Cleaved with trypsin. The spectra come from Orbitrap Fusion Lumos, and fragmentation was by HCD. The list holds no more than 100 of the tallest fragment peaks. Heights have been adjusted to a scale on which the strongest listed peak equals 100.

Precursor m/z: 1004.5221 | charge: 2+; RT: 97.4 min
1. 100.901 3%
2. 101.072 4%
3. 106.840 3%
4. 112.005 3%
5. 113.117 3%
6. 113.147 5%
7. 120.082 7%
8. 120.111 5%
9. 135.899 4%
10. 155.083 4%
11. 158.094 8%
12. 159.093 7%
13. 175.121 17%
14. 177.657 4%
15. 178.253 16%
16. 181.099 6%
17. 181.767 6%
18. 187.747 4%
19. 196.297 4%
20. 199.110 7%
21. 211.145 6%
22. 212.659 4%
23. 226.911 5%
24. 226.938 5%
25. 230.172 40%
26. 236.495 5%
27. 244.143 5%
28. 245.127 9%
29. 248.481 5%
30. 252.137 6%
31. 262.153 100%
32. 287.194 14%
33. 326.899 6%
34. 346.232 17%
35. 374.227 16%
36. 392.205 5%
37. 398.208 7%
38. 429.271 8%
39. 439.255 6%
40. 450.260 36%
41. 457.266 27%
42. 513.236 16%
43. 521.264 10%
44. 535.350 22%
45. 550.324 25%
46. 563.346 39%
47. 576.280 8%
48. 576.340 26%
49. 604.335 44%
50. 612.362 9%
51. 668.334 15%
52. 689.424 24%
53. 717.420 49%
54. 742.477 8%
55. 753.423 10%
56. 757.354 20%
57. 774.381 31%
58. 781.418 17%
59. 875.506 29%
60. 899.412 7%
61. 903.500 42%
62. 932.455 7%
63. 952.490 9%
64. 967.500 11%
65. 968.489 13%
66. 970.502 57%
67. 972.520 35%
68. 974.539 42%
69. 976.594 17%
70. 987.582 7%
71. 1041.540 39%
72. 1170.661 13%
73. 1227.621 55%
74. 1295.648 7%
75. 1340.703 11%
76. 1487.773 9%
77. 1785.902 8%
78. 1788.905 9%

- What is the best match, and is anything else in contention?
  (+229.16)-GSM(+15.99)FIWAPVPTAQDSR
ID confidence: 0.99

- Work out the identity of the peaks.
  m/z 101.072: imm Q
m/z 120.082: imm F
m/z 158.094: y1-NH3
m/z 159.093: imm W
m/z 175.121: y1
m/z 230.172: whole tag
m/z 244.143: y2-H2O
m/z 245.127: y2-NH3
m/z 262.153: y2
m/z 287.194: b1
m/z 346.232: a2
m/z 374.227: b2
m/z 398.208: int. PTAQ
m/z 457.266: b3-CH4SO
m/z 513.236: int. PTAQD
m/z 521.264: b3
m/z 576.280: y5
m/z 604.335: b4-CH4SO
m/z 668.334: b4
m/z 717.420: b5-CH4SO
m/z 753.423: a5
m/z 757.354: y7-NH3
m/z 774.381: y7
m/z 781.418: b5
m/z 903.500: b6-CH4SO
m/z 952.490: y9-H2O
m/z 967.500: b6
m/z 970.502: y9
m/z 972.520: precursor-CH4SO++
m/z 974.539: b7-CH4SO
m/z 1041.540: y10
m/z 1170.661: b9-CH4SO
m/z 1227.621: y11
m/z 1340.703: y12
m/z 1487.773: y13

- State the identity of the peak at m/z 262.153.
  The annotation at m/z 262.153 is y2, which stands for the last 2 residues (SR), charge 1+.

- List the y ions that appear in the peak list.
  y1, y2, y5, y7, y9, y10, y11, y12 and y13.

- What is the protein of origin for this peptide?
  Aminotransferase class I and II (Dhaf_3098, B8G060), residues 319 to 334.